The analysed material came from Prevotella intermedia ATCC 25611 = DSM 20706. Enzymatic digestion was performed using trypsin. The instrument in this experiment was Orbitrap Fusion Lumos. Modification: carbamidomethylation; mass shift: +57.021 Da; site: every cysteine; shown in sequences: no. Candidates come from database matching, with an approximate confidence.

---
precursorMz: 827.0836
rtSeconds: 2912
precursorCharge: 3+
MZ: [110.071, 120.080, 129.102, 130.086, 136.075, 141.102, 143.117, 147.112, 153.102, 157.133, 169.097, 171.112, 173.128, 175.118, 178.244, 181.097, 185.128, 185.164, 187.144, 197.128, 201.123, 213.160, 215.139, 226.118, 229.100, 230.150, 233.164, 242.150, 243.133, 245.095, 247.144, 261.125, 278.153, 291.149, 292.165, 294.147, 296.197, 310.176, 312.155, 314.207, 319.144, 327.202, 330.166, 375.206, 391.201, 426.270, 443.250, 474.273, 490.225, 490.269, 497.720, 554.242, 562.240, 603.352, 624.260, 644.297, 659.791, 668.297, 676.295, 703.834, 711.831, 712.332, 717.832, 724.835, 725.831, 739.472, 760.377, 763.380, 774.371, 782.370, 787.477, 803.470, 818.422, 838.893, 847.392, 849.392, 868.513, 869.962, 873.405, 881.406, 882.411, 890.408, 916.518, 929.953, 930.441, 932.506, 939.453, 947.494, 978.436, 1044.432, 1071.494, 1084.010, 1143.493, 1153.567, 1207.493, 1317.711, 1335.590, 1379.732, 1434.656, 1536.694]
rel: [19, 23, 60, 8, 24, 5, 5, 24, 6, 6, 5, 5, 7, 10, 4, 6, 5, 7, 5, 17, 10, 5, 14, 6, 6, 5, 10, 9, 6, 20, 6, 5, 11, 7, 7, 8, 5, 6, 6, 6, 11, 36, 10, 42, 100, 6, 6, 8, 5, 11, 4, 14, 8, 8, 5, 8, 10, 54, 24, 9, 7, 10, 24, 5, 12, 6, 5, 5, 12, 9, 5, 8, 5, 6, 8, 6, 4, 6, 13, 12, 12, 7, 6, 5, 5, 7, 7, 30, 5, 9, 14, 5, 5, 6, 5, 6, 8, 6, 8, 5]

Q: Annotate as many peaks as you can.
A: 147.11 [y1] | 294.15 [y2] | 391.20 [y3] | 490.27 [y4] | 603.35 [y5] | 803.47 [y7] | 932.51 [y8] | 292.17 [b2] | 712.33 [b6] | 849.39 [b7] | 978.44 [b8] | 554.24 [b9²⁺] | 1335.59 [b11] | 668.30 [b11²⁺] | 1434.66 [b12] | 717.83 [b12²⁺] | 774.37 [b13²⁺] | 838.89 [b14²⁺] | 882.41 [b15²⁺] | 129.10 [y1-H2O] | 130.09 [y1-NH3] | 230.15 [y2-CH4SO] | 327.20 [y3-CH4SO] | 426.27 [y4-CH4SO] | 739.47 [y7-CH4SO] | 868.51 [y8-CH4SO] | 181.10 [b3-H2O²⁺] | 873.41 [b15-H2O²⁺] | 929.95 [b16-H2O²⁺] | 930.44 [b16-NH3²⁺] | 296.20 [internal SIL-H2O] | 312.16 [internal LES-H2O] | 314.21 [internal SIL] | 330.17 [internal LES] | 443.25 [internal LESI] | 110.07 [Imm-H] | 136.08 [Imm-Y]

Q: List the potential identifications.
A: KYSTMTHEELDVLESILVPM(ox)K (0.99)

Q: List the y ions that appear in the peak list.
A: y1, y2, y3, y4, y5, y7 and y8.

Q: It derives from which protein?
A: Crp/Fnr family transcriptional regulator (CLI71_08375, A0A0H5B0K2), residues 17 to 37; number of other genes with the same peptide: 1.